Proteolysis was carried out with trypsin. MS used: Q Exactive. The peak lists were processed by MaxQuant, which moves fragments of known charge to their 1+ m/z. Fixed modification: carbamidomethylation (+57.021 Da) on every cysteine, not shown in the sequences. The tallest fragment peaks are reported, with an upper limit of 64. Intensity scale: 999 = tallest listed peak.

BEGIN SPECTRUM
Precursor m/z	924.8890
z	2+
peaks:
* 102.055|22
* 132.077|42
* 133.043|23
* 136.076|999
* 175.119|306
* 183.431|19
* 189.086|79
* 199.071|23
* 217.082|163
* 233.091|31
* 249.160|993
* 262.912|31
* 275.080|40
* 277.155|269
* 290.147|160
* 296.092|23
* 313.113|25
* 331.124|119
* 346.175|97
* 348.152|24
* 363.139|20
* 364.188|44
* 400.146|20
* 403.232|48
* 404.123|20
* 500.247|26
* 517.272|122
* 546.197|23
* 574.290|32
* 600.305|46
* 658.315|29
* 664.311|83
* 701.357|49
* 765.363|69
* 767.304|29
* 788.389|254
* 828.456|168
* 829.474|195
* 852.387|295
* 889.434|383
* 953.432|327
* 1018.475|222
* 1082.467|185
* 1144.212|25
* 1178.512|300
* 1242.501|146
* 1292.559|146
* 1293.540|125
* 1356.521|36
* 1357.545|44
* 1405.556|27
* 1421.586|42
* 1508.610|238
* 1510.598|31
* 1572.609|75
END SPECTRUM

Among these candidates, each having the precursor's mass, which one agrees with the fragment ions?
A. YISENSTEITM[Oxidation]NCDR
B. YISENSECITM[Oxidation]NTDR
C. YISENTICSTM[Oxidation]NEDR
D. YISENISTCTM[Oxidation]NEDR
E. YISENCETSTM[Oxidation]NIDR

Option E.

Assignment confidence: firm
Fragment annotation: 102.055 imm E, 133.043 imm C(cam), 136.076 imm Y, 175.119 y1, 189.086 internal TS, 199.071 internal SE-H2O, 217.082 internal SE, 249.160 a2, 275.080 internal NC, 277.155 b2, 290.147 y2, 313.113 internal SEN-H2O, 331.124 internal SEN, 346.175 b3-H2O, 364.188 b3, 403.232 y3, 404.123 internal ENC, 500.247 y4-NH3, 517.272 y4, 664.311 y5, 701.357 y6-CH4SO, 765.363 y6, 767.304 b6, 788.389 y7-CH4SO, 852.387 y7, 889.434 y8-CH4SO, 953.432 y8, 1018.475 y9-CH4SO, 1082.467 y9, 1178.512 y10-CH4SO, 1242.501 y10, 1292.559 y11-CH4SO, 1572.609 y13